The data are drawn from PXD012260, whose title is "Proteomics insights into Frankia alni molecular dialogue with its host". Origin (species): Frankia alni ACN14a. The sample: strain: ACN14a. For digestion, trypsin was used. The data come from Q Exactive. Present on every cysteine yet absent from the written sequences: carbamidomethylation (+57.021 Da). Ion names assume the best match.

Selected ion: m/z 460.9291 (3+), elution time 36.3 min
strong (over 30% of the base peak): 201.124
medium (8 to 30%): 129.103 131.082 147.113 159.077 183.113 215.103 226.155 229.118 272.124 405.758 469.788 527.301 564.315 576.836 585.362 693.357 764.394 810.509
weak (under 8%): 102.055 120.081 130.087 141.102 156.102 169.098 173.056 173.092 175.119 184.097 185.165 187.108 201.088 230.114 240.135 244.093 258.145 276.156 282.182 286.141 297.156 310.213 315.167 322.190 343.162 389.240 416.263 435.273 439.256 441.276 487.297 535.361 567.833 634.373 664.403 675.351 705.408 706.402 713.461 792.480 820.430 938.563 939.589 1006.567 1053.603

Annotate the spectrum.
y1+ at 147.113; y2+ at 276.156; y3+ at 389.240; y5+ at 585.362; y6+ at 713.461; y7+ at 810.509; y7++ at 405.758; y8++ at 441.276; y9+ at 938.563; y9++ at 469.788; y10+ at 1053.603; y10++ at 527.301; y11++ at 576.836; b2+ at 229.118; y1-H2O+ at 129.103; y1-NH3+ at 130.087; y2-H2O+ at 258.145; y11-H2O++ at 567.833; a2+ at 201.124; internal AP-CO at 141.102; internal AP at 169.098; internal DG at 173.056; internal VD-CO at 187.108; internal VD at 215.103; internal PK at 226.155; internal DGA at 244.093; internal VDG at 272.124; internal PVL at 310.213; internal VDGA at 343.162; internal PVLE at 439.256; internal PKPVL at 535.361; internal PKPVLE at 664.403; imm. E at 102.055

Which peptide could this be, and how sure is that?
#1 DLVDGAPKPVLEK	99%
Likely co-fragmented peptide: SAAEELFR, 2+, precursor 461.74. Ions: b2+ at 159.077; y1+ at 175.119; b3+ at 230.114; y2+ at 322.190; y3+ at 435.273; y4+ at 564.315; y5+ at 693.357; y6+ at 764.394